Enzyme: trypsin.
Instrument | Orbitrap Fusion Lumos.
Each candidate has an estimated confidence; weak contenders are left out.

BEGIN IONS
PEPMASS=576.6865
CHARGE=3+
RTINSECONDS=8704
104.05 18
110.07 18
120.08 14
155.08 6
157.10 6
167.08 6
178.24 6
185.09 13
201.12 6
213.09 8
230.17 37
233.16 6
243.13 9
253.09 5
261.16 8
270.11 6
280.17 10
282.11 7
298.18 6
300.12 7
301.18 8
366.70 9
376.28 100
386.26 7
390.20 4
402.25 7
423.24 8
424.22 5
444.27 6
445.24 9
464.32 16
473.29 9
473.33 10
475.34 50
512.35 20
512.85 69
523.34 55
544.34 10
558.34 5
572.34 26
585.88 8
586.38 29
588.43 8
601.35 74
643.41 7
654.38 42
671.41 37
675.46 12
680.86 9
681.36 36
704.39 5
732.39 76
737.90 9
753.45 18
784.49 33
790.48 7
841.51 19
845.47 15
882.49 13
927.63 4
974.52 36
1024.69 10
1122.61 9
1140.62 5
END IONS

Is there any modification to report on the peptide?
Yes, it bears a TMT 6/10/11-plex tag on the N-terminus and a TMT 6/10/11-plex tag on K12.

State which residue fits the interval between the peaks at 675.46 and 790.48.
The step is 115.02; aspartate (D) has residue mass 115.03 and matches it.

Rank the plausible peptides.
1. (+229.16)-VGWVLGPDSLVK(+229.16)	very high, 99%

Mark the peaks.
- 376.28: y1
- 475.34: y2
- 671.41: b4
- 230.17: whole tag
- 784.49: b5
- 572.34: b3
- 841.51: b6
- 675.46: y4
- 544.34: a3
- 1122.61: b9-H2O
- 588.43: y3
- 386.26: b2
- 300.12: PDS internal
- 790.48: y5
- 282.11: PDS-H2O internal
- 643.41: a4
- 444.27: y6++
- 270.11: GPD internal
- 1140.62: b9

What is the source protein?
Aminotransferase class I/classII large domain-containing protein (KYAT1, A0ABI8AII4), residues 291 to 302.

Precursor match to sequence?
Calc. m/z 576.6869, error -0.6 ppm.

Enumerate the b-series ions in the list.
b2, b3, b4, b5, b6 and b9.

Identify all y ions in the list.
y1, y2, y3, y4, y5 and y6.